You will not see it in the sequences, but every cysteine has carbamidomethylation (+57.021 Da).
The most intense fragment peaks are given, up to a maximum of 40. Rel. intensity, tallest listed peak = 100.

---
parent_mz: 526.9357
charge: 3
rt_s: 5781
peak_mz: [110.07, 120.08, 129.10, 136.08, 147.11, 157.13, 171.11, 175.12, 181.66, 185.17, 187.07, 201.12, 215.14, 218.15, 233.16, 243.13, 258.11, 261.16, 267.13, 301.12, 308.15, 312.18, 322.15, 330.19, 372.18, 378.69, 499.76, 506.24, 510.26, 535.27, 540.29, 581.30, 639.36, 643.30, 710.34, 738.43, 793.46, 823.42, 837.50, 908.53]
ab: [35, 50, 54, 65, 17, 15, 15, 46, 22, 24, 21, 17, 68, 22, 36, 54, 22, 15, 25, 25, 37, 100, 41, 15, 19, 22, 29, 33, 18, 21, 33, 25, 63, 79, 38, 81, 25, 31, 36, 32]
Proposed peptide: YRADHLIEAYEAK (prob. 0.99)
Mods: none | Error: +0.9 ppm | Share of listed intensity explained: 38% | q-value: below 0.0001 | Source protein: Glycine--tRNA ligase (glyQS, P9WFV7) | Location: 101-113 | Species: Mycobacterium tuberculosis | Neutral mass: 1577.785 Da
Fragment matches: 110.07 -> imm(H); 129.10 -> y_1-H2O; 136.08 -> imm(Y); 147.11 -> y_1; 201.12 -> y_2-NH3; 218.15 -> y_2; 322.15 -> b_5 2+; 378.69 -> b_6 2+; 499.76 -> b_8 2+; 506.24 -> b_4; 510.26 -> y_4; 535.27 -> b_9 2+; 581.30 -> y_5; 643.30 -> b_5; 710.34 -> y_6; 823.42 -> y_7
Probable second peptide in the scan: IEELGEAVVVIDHR (3+), giving 175.12 -> y_1; 243.13 -> b_2; 312.18 -> y_2; 372.18 -> b_3; 540.29 -> y_4; 639.36 -> y_5; 738.43 -> y_6; 837.50 -> y_7; 908.53 -> y_8

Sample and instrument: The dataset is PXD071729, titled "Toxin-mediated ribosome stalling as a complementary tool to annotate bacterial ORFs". The analysed material came from Mycobacterium tuberculosis H37Rv. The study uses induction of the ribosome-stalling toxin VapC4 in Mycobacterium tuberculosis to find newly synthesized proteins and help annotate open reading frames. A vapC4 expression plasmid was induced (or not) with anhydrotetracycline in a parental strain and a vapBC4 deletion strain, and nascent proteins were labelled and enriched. The proteins were cleaved with trypsin. Acquisition was done on Orbitrap Eclipse.